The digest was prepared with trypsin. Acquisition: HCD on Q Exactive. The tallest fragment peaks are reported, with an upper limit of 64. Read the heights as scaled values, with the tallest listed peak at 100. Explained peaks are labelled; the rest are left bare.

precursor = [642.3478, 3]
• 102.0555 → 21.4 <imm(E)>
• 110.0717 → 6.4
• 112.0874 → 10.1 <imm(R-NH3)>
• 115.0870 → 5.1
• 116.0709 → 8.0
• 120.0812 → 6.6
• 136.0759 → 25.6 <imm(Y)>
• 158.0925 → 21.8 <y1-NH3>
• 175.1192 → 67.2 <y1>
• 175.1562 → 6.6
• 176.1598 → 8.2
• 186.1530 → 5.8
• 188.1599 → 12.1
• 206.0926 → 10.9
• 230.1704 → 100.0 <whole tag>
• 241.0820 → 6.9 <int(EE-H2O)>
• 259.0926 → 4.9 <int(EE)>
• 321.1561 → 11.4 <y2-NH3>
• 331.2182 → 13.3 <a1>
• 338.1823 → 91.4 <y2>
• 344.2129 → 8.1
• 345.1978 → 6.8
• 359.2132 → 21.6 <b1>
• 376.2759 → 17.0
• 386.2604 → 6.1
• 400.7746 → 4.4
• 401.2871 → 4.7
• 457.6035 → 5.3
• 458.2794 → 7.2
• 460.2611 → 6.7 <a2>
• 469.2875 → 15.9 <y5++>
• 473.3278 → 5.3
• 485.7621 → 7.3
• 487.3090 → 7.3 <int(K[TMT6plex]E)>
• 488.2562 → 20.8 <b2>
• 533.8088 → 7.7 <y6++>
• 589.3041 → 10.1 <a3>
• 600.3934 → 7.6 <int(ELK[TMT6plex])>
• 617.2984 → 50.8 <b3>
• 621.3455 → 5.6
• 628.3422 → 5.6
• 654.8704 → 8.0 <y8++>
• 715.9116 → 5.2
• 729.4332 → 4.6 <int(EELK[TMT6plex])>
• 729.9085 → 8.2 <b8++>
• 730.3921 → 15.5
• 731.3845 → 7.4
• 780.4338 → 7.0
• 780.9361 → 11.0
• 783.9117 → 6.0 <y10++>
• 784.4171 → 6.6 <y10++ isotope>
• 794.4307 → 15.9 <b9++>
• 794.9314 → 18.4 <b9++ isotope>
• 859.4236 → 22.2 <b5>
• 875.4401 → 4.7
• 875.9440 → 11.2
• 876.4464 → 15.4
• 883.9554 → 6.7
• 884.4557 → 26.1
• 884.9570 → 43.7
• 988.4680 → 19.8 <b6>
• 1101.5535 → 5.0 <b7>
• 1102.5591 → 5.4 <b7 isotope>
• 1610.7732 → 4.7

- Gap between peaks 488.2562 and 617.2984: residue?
  The observed gap, 129.0422, agrees with the residue mass of glutamate (E), 129.0426.

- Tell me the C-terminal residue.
  Arginine, written R.

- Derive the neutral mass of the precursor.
  1924.022 Da, found by subtracting 1.00728 from the m/z and multiplying the difference by 3.

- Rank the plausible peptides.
  * [TMT6plex]-EEELEELK[TMT6plex]EYR (prob. 99%)

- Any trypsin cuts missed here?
  Missed cleavage count: 1; located after K8.

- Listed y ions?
  y1, y2, y5, y6, y8 and y10.